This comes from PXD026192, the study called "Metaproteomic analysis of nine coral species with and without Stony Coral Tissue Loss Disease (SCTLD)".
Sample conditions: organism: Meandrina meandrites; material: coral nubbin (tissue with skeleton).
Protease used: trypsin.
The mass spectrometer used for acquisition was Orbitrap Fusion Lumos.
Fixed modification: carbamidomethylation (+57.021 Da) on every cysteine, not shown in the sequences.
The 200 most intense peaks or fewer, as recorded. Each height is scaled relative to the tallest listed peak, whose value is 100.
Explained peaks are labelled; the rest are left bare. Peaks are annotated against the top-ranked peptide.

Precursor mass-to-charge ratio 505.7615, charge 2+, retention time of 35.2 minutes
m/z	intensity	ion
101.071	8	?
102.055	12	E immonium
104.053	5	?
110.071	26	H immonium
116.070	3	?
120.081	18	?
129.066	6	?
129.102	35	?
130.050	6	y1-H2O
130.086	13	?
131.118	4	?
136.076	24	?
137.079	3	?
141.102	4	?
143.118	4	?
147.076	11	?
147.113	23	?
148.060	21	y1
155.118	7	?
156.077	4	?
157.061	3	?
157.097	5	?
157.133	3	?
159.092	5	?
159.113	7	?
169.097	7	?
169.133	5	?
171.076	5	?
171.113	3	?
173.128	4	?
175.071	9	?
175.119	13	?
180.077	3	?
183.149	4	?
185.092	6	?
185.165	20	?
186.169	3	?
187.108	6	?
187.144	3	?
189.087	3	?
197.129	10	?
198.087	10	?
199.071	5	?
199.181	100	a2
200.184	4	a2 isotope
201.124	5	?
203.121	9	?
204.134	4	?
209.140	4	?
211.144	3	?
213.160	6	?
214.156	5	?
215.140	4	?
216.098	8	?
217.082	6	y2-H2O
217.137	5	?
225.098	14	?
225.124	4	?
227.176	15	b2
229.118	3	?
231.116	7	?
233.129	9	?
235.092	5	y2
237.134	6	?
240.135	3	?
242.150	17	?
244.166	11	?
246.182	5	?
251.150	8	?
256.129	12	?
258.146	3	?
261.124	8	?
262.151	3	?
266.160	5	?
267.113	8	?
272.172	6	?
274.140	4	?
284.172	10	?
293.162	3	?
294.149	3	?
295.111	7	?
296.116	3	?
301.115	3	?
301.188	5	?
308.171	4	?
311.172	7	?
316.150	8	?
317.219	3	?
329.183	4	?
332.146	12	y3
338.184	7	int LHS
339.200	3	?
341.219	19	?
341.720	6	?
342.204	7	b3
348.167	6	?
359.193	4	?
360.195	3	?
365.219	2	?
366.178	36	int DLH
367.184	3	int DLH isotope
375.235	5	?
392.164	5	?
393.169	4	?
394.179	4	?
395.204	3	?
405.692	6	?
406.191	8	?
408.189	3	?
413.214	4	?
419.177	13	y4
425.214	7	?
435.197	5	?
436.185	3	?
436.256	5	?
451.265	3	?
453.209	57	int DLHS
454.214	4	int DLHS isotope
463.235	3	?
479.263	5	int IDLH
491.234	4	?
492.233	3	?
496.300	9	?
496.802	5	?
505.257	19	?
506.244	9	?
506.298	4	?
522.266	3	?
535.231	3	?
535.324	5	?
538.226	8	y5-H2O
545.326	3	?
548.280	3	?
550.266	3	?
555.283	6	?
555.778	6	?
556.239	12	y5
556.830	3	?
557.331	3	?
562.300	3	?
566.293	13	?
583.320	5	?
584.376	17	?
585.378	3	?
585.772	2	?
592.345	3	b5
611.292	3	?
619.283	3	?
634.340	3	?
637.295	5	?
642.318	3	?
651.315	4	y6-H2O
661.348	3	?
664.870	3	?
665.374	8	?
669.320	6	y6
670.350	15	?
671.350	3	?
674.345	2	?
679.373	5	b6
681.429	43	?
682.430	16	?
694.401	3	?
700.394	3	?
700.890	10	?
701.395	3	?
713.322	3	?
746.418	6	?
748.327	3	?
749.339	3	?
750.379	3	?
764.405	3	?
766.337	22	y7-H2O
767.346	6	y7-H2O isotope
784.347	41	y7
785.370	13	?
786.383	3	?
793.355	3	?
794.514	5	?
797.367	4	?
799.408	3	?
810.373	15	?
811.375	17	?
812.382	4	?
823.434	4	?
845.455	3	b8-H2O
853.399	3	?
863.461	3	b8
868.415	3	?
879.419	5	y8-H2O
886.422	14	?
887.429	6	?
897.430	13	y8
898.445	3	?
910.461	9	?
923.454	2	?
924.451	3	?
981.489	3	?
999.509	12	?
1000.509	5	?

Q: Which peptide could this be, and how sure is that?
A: LIDLHSPSE
Est. probability: 99%

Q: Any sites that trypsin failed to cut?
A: There are none.